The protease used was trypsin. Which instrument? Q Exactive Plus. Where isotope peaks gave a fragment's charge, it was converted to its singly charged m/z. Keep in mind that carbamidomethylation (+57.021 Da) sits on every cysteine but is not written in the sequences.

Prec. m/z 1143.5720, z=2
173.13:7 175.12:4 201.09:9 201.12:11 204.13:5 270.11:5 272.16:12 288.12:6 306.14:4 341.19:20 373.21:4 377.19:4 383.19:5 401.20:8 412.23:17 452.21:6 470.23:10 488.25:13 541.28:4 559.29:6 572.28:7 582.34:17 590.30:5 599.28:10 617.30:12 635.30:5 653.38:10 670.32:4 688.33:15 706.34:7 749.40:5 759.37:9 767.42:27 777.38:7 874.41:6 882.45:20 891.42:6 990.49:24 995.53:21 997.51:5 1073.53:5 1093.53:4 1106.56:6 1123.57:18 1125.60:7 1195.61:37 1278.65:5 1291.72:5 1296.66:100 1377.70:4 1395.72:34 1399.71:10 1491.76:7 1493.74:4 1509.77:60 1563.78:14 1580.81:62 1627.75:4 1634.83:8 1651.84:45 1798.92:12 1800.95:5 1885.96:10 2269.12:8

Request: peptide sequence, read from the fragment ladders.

Precursor at m/z 1143.5720 and 2+, hence neutral mass 2285.129 Da.

y series from the C-terminal end, starting value H2O + H+ (19.018):
y2 204.13: +185.11 = a gap that could be G + K
y3 341.19: +137.06 = H
y4 412.23: +71.04 = A
y6 582.34: +170.11 = a gap that could be A + V, or G + L/I
y7 653.38: +71.04 = A
y8 767.42: +114.04 = N
y9 882.45: +115.03 = D
y10 995.53: +113.08 = L/I
y12 1195.61: +200.08 = a gap that could be A + E
y13 1296.66: +101.05 = T
y14 1395.72: +99.06 = V
y15 1509.77: +114.05 = N
y16 1580.81: +71.04 = A
y17 1651.84: +71.03 = A
y18 1798.92: +147.08 = F
y19 1885.96: +87.04 = S
From the last y ion to the intact peptide (MH+): 400.18 = a gap, not read here

Take a proton (1.007) as the start and read the b series from the N-terminus:
b2 201.12: +200.11 = a gap that could be L/I + S, or T + V
b3 272.16: +71.04 = A
b4 401.20: +129.04 = E
b6 635.30: +234.10 = a gap that could be A + Y, or F + S, or H + P
b7 706.34: +71.04 = A
b8 777.38: +71.04 = A
b9 891.42: +114.04 = N
b10 990.49: +99.07 = V

Together the steps give [200.11 Da]AESFAANVT[200.08 Da]LDNA[170.11 Da]AH[185.11 Da], with each open stretch written as its mass. L stands for leucine or isoleucine, which have the same mass.

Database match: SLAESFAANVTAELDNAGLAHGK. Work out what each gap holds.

200.11: SL, 200.116 by calculation
200.08: AE, 200.080 by calculation
170.11: GL, 170.106 by calculation
185.11: GK, 185.116 by calculation
The peptide's calculated mass is 2285.129 Da.

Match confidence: firm, 99%
Explained peaks: {"a2": 173.13, "internal-AE": 201.09, "b2": 201.12, "y2": 204.13, "internal-AES-H2O": 270.11, "b3": 272.16, "internal-AES": 288.12, "internal-SFA": 306.14, "y3": 341.19, "a4": 373.21, "b4-H2O": 383.19, "b4": 401.20, "y4": 412.23, "b5-H2O": 470.23, "y6": 582.34, "b6-H2O": 617.30, "b6": 635.30, "y7": 653.38, "b7-H2O": 688.33, "b7": 706.34, "b8-H2O": 759.37, "y8": 767.42, "b8": 777.38, "y9": 882.45, "b9": 891.42, "b10": 990.49, "y10": 995.53, "b11-H2O": 1073.53, "y11-H2O": 1106.56, "y12": 1195.61, "y13-H2O": 1278.65, "y13": 1296.66, "y14": 1395.72, "y15-H2O": 1491.76, "y15": 1509.77, "y16-NH3": 1563.78, "y16": 1580.81, "y17-NH3": 1634.83, "y17": 1651.84, "y18": 1798.92, "y19": 1885.96}